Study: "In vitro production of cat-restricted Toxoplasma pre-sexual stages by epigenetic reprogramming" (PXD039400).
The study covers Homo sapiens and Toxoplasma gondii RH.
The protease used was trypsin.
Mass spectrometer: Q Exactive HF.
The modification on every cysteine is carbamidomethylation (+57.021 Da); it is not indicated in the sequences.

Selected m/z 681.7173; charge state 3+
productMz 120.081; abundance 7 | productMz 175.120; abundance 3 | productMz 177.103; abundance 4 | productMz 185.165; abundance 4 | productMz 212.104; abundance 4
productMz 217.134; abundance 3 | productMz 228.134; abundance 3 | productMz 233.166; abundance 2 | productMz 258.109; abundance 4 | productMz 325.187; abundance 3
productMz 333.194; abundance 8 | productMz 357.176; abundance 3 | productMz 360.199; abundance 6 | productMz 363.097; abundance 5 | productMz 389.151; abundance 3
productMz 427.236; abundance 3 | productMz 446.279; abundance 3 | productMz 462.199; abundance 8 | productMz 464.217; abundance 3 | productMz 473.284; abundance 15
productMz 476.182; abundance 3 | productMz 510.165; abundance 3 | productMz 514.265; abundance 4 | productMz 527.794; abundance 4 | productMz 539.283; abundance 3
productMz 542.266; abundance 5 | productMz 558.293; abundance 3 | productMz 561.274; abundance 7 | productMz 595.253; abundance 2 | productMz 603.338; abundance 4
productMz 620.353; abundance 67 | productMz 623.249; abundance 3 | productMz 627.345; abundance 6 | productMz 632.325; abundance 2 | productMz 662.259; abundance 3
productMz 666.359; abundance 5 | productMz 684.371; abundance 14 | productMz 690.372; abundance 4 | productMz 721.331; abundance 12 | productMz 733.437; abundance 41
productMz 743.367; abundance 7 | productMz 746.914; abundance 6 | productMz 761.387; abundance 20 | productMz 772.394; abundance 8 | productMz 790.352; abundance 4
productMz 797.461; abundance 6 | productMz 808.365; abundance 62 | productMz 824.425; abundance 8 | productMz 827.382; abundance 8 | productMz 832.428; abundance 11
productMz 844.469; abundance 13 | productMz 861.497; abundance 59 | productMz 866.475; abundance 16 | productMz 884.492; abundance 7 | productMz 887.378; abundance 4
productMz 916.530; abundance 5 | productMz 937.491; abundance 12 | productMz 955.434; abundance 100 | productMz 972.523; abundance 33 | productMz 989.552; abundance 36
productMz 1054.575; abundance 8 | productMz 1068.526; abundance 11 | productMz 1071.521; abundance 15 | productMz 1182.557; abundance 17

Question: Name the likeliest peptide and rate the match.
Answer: LGLGSQQLSAVQQLFLQGR
Confidence in the match: very strong
Next best: nothing close

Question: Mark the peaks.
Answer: immonium F (120.081), y1 (175.120), internal-VQ (228.134), y3 (360.199), y4 (473.284), b6-NH3 (539.283), y5 (620.353), b7-H2O (666.359), b7 (684.371), y6 (733.437), b8 (797.461), y7-NH3 (844.469), y7 (861.497), b9-H2O (866.475), b9 (884.492), y8-NH3 (972.523), y8 (989.552)
Likely interfering peptide: GFQEVISPNIFSCDLWK, charge 3, m/z 680.67; its peaks: y2 (333.194), y3 (446.279), b4 (462.199), y5 (721.331), b7 (761.387), y6 (808.365), y7 (955.434), y8 (1068.526), y9 (1182.557)